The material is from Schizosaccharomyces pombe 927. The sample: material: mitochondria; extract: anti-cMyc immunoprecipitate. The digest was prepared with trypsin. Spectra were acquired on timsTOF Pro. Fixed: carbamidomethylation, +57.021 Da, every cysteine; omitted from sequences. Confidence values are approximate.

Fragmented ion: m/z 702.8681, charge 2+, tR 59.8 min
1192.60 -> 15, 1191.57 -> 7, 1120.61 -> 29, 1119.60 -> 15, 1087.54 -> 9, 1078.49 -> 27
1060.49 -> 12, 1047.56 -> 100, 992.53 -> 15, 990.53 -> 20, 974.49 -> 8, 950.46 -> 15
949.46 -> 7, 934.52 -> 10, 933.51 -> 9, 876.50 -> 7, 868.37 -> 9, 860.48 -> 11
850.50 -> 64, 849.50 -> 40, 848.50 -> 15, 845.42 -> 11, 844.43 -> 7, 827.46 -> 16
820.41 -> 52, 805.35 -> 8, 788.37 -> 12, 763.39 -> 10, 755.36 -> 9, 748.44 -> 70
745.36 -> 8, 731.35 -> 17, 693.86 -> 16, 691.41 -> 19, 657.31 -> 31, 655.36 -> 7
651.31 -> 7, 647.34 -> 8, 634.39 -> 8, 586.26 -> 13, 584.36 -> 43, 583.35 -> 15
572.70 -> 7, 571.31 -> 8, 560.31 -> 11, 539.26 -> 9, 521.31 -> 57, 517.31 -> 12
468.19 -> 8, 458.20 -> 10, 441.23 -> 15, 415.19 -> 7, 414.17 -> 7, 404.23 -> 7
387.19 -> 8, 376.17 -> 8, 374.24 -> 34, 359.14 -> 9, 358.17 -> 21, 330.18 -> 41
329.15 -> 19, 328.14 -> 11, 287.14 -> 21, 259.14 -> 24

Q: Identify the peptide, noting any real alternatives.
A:
#1 ASGAAGGGQGGIFGIGK: 0.99

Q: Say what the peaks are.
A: [(374.24, "y4"), (521.31, "y5"), (634.39, "y6"), (691.41, "y7"), (748.44, "y8"), (876.50, "y9"), (933.51, "y10"), (990.53, "y11"), (1047.56, "y12"), (287.14, "b4"), (358.17, "b5"), (415.19, "b6"), (259.14, "a4"), (330.18, "a5"), (693.86, "p-H2O++"), (934.52, "y10 isotope")]

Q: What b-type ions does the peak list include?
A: b4, b5 and b6.